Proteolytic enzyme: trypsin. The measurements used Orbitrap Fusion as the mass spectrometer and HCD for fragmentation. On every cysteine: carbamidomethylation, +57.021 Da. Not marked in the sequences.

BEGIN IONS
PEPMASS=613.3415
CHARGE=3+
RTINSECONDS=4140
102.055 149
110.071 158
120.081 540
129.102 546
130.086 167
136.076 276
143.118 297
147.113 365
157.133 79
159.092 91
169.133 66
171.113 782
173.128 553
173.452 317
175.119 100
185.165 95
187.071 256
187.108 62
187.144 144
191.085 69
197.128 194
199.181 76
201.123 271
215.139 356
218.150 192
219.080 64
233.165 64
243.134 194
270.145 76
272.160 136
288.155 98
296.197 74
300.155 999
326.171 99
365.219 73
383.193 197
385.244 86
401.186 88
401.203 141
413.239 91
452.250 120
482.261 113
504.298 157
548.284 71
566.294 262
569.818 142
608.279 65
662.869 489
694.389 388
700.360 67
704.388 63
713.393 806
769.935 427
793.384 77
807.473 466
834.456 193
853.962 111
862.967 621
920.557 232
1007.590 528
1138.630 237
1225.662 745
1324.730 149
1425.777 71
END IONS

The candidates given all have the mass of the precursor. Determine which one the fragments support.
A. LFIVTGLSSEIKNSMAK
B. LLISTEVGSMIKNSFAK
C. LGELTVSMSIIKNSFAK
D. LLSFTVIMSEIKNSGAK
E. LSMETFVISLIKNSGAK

C; LGELTVSMSIIKNSFAK. Matched fragment ions of the b and y series: 3 for A, 8 for B, 23 for C, 3 for D and 4 for E.

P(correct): 99%
Fragment annotation: 102.055 [imm E], 120.081 [imm F], 129.102 [y1-H2O], 130.086 [y1-NH3], 143.118 [a2], 147.113 [y1], 171.113 [b2], 187.071 [int. GE], 187.108 [int. VS], 187.144 [int. LT-CO], 191.085 [int. SM-CO], 197.128 [int. LT-H2O], 201.123 [y2-NH3], 215.139 [int. LT], 218.150 [y2], 219.080 [int. SM], 243.134 [int. EL], 270.145 [int. TVS-H2O], 272.160 [a3], 288.155 [int. TVS], 300.155 [b3], 365.219 [y3], 385.244 [a4], 401.203 [int. GELT], 413.239 [b4], 452.250 [y4], 504.298 [y9++], 548.284 [y5-H2O], 566.294 [y5], 569.818 [y10++], 662.869 [y12++], 694.389 [y6], 704.388 [y13-H2O++], 713.393 [y13++], 769.935 [y14++], 807.473 [y7], 834.456 [y15++], 853.962 [y16-H2O++], 862.967 [y16++], 920.557 [y8], 1007.590 [y9], 1138.630 [y10], 1225.662 [y11], 1324.730 [y12], 1425.777 [y13]